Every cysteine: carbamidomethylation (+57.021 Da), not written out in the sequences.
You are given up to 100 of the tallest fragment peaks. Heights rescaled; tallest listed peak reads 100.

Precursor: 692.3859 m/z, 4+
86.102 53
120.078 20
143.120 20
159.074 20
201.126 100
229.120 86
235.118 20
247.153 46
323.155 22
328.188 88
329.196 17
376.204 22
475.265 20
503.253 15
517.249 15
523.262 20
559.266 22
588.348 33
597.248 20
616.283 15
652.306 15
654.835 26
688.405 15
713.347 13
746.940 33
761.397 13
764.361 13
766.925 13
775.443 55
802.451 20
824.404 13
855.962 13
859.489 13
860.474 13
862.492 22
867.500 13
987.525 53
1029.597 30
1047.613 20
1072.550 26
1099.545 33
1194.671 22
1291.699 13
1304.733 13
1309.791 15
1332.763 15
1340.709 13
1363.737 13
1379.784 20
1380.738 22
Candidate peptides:
* DIVFLVDGSSALGLANFNAIRDFIAK (prob. 90%)
Mods: none | Calculated mass: 2765.4752 Da | Matched intensity: 45% | Bonds covered: 11 of 25 | From protein: Collagen alpha-3(VI) chain (COL6A3, P12111) | Location: 445-470 | Stretches of unproven order: D1-I2, V6-D7, G8-S10, A11-L12, A15-N16, N18-K26
Fragment assignments: y9 1047.613, y10 1194.671, y12 1379.784, y13(2+) 746.940, y14(2+) 775.443, y16(2+) 867.500, b2 229.120, b3 328.188, b4 475.265, b5 588.348, b7 802.451, y9-H2O 1029.597, y11-NH3 1291.699, y14-NH3(2+) 766.925, a2 201.126, imm F 120.078

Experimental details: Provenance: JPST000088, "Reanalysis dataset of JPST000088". The biological material was derived from Homo sapiens. Human dermal fibroblast proteome digested, analysed without prefractionation on a two-meter-long monolithic silica C18 capillary column coupled to a TripleTOF 5600; searched with ProteinPilot, X!Tandem and Comet at 1% FDR. Peptides were generated by digestion with trypsin. The instrument used was TripleTOF 5600.